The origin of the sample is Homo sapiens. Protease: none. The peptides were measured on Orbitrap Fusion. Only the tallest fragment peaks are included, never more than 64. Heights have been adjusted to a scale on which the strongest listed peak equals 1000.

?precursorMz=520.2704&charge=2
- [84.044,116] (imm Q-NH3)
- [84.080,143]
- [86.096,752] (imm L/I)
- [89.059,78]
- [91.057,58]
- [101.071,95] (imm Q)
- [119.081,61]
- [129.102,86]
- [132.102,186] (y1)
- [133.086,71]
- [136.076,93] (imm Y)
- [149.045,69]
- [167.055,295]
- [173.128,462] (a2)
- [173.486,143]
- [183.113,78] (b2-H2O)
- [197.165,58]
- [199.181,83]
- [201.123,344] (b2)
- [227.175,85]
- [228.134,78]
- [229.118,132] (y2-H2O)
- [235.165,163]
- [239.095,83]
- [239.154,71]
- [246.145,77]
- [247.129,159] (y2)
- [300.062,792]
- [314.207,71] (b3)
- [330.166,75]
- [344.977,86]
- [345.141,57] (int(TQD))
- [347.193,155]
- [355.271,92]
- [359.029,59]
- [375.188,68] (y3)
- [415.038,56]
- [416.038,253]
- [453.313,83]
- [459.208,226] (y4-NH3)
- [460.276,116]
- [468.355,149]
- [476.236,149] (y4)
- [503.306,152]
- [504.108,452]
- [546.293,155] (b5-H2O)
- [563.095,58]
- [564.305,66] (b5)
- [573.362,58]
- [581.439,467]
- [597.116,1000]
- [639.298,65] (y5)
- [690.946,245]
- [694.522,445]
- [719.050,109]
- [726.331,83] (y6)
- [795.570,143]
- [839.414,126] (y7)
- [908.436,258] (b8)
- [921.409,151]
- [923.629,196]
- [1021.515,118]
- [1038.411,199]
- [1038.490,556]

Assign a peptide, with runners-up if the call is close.
SLLSYTQDL (prob. 99%)

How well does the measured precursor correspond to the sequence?
Expected m/z 520.2689; deviation +2.8 ppm.